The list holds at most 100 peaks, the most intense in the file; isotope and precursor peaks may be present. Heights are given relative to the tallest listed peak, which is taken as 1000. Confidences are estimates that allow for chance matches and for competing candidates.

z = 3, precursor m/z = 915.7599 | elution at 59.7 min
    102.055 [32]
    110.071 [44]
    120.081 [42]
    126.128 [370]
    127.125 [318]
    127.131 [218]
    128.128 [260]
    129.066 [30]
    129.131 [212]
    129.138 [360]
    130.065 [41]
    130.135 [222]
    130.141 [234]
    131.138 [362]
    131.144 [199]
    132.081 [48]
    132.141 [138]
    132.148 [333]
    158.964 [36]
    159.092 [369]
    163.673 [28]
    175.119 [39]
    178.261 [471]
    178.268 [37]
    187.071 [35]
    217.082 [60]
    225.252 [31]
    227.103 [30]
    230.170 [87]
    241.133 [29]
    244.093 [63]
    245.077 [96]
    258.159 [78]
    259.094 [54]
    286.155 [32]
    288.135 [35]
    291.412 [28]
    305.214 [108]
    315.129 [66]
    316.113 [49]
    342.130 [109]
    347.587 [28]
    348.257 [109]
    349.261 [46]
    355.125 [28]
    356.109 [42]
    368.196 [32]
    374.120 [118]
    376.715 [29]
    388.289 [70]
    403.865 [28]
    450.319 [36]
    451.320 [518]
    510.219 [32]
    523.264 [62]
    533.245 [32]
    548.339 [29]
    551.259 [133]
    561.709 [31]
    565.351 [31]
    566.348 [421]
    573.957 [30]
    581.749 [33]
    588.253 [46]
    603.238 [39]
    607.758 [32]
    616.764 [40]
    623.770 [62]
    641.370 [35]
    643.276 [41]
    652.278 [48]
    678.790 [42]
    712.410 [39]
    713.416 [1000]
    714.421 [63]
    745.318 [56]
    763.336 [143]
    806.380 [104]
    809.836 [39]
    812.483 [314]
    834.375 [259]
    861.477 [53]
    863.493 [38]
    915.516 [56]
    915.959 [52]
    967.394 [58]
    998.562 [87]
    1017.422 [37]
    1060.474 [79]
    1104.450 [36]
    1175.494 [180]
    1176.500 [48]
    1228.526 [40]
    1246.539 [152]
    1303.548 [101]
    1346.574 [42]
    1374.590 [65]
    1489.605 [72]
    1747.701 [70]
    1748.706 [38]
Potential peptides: {"ASTGPHPDAPEDAGADEEWVFDK[TMTpro]": "secure, 99%"}
Molecular formula: C114[13C]7H174N28[15N]2O43
Precursor error: +1.9 ppm
Source protein: Myosin-binding protein C, cardiac-type (Mybpc3, Q3UIK0)
Position in protein: 697-719
Precursor neutral mass: 2744.258 Da
Peak assignments:
451.320: y1
566.348: y2
713.416: y3
812.483: y4
998.562: y5
551.259: b6
763.336: b8
834.375: b9
1060.474: b11
1175.494: b12
588.253: b12 2+
1246.539: b13
623.770: b13 2+
1303.548: b14
652.278: b14 2+
1374.590: b15
1489.605: b16
745.318: b16 2+
809.836: b17 2+
1747.701: b18
967.394: b19 2+
548.339: y2-H2O
533.245: b6-H2O
1228.526: b13-H2O
643.276: b14-H2O 2+
678.790: b15-H2O 2+
523.264: a6
806.380: a9
129.066: int. AG
187.071: int. DA
217.082: int. ED-CO
227.103: int. PE
244.093: int. DAG
245.077: int. ED
258.159: int. WV-CO
259.094: int. EE
286.155: int. WV
315.129: int. DAGA
316.113: int. EDA
342.130: int. PED
356.109: int. DEE-H2O
374.120: int. DEE
510.219: int. PDAPE
102.055: immonium E
110.071: immonium H
120.081: immonium F
159.092: immonium W
305.214: whole tag
126.128: tag reporter
127.125: tag reporter
127.131: tag reporter
128.128: tag reporter
129.131: tag reporter
129.138: tag reporter
130.135: tag reporter
130.141: tag reporter
131.138: tag reporter
131.144: tag reporter
132.141: tag reporter
132.148: tag reporter
714.421: y3 13C
1176.500: b12 13C
1748.706: b18 13C

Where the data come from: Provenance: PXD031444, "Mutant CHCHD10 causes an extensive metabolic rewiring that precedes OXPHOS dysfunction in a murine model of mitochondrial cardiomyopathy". The sample was sourced from Mus musculus. Sample conditions: material: heart. Protease used: trypsin. Acquired on Orbitrap Fusion Lumos with HCD.